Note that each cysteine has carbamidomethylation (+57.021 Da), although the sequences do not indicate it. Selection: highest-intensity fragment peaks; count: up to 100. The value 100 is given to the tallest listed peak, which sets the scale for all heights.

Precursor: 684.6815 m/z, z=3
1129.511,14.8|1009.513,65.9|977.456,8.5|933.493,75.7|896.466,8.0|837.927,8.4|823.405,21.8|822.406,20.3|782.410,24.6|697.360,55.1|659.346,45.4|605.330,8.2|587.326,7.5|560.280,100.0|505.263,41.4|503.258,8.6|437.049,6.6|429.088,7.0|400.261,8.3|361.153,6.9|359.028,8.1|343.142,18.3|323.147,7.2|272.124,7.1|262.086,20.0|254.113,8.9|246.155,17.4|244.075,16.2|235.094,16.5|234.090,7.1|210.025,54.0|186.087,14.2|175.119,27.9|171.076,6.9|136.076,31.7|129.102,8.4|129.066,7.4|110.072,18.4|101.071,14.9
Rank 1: CTVQGLPSSLPAGETGHGKR
Chance of being right: 90%
Modifications: only the fixed ones | Elemental formula: C85H142N28O29S | Calculated mass: 2051.0218 Da | Precursor mass error: +0.4 ppm | Bond coverage: 7 of 19 | Protein match: Uncharacterized protein (BN1205_062040, V4YRN2) | Protein positions: 222-241 | Protein's organism: Toxoplasma gondii | Precursor neutral mass: 2051.023 Da
What each peak is:
| m/z | ion |
|---|---|
| 101.071 | imm. Q |
| 110.072 | imm. H |
| 175.119 | y1 |
| 234.090 | a2 |
| 244.075 | b2-H2O |
| 254.113 | int. PSS-H2O |
| 262.086 | b2 |
| 272.124 | int. PSS |
| 343.142 | b3-H2O |
| 361.153 | b3 |
| 505.263 | y10 2+ |
| 605.330 | y12 2+ |
| 697.360 | y14 2+ |
| 782.410 | y16 2+ |
| 823.405 | y8-H2O |
| 837.927 | y17-NH3 2+ |
| 1009.513 | y10 |

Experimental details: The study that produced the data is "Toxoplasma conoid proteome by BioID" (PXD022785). The specimen is from Toxoplasma gondii RH. Recorded for this sample: strain: RH Δku80 TATi; material: tachyzoites; treatment: biotin; dose: 150 µM; time: 24 h; medium: ED1 medium in human foreskin fibroblasts; extract: streptavidin pulldown. Cleavage enzyme: trypsin. Instrument for these spectra: Q Exactive.